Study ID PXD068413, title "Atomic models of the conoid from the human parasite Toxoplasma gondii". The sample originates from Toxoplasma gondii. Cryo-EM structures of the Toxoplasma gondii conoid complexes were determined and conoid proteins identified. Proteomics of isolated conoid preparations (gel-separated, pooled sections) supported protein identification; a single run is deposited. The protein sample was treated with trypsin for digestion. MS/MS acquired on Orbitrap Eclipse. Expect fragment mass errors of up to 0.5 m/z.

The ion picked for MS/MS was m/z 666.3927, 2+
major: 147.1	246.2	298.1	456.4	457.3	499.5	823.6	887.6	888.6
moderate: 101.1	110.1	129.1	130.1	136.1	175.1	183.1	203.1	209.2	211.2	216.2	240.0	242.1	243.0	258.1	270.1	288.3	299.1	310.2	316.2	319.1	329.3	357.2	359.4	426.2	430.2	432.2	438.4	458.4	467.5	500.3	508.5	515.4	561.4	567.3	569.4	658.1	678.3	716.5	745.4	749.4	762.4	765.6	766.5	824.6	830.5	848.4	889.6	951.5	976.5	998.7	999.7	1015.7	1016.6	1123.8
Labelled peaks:
175.1 y1
246.2 y2
359.4 y3
456.4 y4
569.4 y5
765.6 y7
1123.8 y11
209.2 b2
567.3 b6
438.4 y4-H2O
745.4 b8-H2O
426.2 a5
457.3 y4 iso1
Candidate: HASSAIPVIPLAR
Assignment confidence: 99%
Elemental formula: C60H102N18O16 | Precursor error: -1.0 ppm | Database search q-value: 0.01 | Source protein: ABC1 family protein (TGME49_259115, S8F159) | Position in protein: 1380-1392 | Protein's organism: Toxoplasma gondii | Precursor neutral mass: 1330.771 Da | Residues whose order the peaks leave open: H1-A2, S3-I6, P7-V8